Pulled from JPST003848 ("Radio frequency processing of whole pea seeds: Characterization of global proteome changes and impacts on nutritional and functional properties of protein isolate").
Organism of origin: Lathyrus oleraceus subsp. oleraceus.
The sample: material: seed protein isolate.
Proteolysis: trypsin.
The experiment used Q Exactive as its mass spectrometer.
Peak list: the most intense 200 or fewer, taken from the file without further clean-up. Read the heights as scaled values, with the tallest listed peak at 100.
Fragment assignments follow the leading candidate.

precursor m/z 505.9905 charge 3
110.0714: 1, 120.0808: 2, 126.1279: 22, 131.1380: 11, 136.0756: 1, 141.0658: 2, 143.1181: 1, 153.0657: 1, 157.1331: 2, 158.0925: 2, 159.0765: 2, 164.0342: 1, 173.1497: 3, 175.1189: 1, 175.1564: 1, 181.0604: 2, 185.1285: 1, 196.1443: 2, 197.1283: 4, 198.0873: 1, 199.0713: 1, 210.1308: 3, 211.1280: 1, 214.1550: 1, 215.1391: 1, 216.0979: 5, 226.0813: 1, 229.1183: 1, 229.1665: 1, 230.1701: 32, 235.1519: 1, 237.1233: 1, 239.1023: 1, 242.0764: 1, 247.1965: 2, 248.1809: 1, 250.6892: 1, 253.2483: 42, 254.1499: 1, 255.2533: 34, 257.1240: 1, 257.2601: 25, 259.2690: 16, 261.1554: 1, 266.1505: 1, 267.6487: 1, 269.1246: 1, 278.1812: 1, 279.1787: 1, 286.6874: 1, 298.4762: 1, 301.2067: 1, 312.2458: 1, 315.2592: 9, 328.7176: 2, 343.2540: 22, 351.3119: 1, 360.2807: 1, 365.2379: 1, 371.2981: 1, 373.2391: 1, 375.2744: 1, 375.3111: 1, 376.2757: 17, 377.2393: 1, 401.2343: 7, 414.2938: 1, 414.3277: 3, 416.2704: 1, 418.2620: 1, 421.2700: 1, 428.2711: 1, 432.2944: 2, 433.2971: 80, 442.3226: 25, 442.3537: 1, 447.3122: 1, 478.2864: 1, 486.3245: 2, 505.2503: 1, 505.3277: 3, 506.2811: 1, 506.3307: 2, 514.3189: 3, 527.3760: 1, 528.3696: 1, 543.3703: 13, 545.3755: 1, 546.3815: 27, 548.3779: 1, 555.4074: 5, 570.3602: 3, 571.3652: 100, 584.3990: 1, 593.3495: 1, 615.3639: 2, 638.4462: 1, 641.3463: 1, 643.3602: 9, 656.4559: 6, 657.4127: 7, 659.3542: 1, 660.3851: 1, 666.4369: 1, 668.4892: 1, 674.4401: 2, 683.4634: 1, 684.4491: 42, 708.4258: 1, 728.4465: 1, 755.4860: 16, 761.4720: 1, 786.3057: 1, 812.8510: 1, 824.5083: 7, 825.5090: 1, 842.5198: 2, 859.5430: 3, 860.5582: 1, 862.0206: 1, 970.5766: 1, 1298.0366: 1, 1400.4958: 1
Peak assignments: 571.3652: b(3), 433.2971: y(2), 684.4491: b(4), 230.1701: cleaved tag, 546.3815: y(3), 442.3226: b(2), 126.1279: reporter ion, 343.2540: b(1), 376.2757: y(1), 755.4860: b(5), 543.3703: a(3), 131.1380: reporter ion, 315.2592: a(1), 657.4127: y(4)-NH3, 824.5083: b(6)-H2O, 656.4559: a(4), 216.0979: SQ internal, 414.3277: a(2), 674.4401: y(4), 141.0658: AS-H2O internal, 159.0765: AS internal, 842.5198: b(6), 157.1331: IA-CO internal, 198.0873: SQ-H2O internal, 970.5766: b(7), 185.1285: IA internal, 761.4720: y(5), 666.4369: b(4)-H2O, 416.2704: y(2)-NH3, 528.3696: y(3)-H2O, 229.1183: VE internal, 825.5090: b(6)-H2O+i
Best match: (tmt)-IVEIASQLGK(tmt) [0.99]
Modifications: a TMT 6/10/11-plex tag on the N-terminus and a TMT 6/10/11-plex tag on K10
Elemental formula: C63[13C]8H124N14[15N]2O19
Theoretical neutral mass: 1514.9438 Da
Mass error: +3.9 ppm
Bonds covered: 9 of 9
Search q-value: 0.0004
Precursor neutral mass: 1514.950 Da
Residues whose order the peaks leave open: none